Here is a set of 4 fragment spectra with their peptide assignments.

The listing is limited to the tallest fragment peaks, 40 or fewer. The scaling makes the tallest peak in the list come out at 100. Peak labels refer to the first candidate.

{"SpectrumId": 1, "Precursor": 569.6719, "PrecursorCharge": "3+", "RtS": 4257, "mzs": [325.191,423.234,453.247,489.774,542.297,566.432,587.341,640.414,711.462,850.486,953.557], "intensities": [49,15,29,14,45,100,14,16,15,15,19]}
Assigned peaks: internal PNIQ (453.25), y5 (542.30), b6 (640.41), b7 (711.46), b10 (953.56)
Plausible peptides:
1. LGRVTIAQGGVLPNIQA - strong
Precursor error: +5.8 ppm
Cleavages seen: 4 of 16
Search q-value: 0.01
Order not fixed by the main ion series: L1-I6, Q8-G10, V11-L12, P13-A17

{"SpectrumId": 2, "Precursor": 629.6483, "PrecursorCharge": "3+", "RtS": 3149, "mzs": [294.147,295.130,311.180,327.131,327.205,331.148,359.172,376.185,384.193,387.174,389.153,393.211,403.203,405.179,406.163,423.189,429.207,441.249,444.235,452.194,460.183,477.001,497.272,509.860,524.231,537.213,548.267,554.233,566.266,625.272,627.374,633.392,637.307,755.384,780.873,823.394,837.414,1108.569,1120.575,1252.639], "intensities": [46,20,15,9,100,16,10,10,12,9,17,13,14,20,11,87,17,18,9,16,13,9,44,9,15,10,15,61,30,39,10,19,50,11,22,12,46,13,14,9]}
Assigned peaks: y2 (295.13), b3 (327.21), internal AMQ (331.15), internal MQE (389.15), y3-H2O (405.18), y3-NH3 (406.16), y3 (423.19), b4 (441.25), y4 (554.23), y5 (625.27), y15 2+ (780.87), y16 2+ (837.41)
Plausible peptides:
1. NVINGGSHAGNKLAMQEF - strong
Precursor error: +6.7 ppm
Cleavages seen: 7 of 17
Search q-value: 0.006
Order not fixed by the main ion series: N1-V2, G5-L13, E17-F18

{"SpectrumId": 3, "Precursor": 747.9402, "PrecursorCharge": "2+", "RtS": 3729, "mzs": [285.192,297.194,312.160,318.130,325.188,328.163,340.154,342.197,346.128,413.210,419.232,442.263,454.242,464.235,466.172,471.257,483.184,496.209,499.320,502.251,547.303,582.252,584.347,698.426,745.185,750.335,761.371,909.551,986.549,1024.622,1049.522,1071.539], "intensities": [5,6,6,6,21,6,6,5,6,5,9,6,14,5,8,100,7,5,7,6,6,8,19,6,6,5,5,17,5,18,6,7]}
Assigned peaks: b3 (285.19), internal LPN (325.19), y4 (471.26), b5 (499.32), y5 (584.35), b7 (698.43), b11 (1024.62)
Plausible peptides:
1. GKVTIAQGGVLPNIQ - strong
Precursor error: +6.2 ppm
Cleavages seen: 5 of 14
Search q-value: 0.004
Order not fixed by the main ion series: G1-V3, T4-I5, A6-Q7, G8-V10, P12-Q15

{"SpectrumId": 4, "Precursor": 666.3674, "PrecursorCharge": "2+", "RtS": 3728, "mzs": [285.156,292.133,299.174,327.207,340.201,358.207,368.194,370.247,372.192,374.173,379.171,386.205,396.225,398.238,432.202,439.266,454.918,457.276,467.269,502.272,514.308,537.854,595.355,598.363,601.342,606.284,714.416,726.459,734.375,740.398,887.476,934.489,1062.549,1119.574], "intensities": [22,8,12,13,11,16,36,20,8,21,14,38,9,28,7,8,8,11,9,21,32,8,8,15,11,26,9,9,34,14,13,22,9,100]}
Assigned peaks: internal VGGA (285.16), b4 (327.21), a5 (370.25), internal PEF (374.17), b5 (398.24), b6-H2O (467.27), internal KPEF (502.27), b7 (598.36), y5 (606.28), b8 (726.46), y6 (734.38), y8 (934.49), y10 (1062.55), y11 (1119.57)
Plausible peptides:
1. LVGGASLKPEFVD - very strong
Precursor error: +5.2 ppm
Cleavages seen: 6 of 12
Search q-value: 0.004
Protein: Triosephosphate isomerase (Cadr_000029358, A0A5N4C6L9)
Location: 268-280
Order not fixed by the main ion series: L1-V2, S6-L7, P9-D13

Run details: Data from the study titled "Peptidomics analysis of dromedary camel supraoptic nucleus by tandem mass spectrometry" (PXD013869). Sample species: Camelus dromedarius. Supraoptic nucleus extracted in aqueous 2,5-dihydroxybenzoic acid; extracts pooled by season, fractionated on C18 HPLC (HFBA) every 2 min; selected fractions analysed by nano-LC (PepMap C18, formic acid/acetonitrile) MS/MS on Bruker Impact HD with CaptiveSpray. The experiment did not involve protease digestion of the sample. Spectra were acquired on impact HD.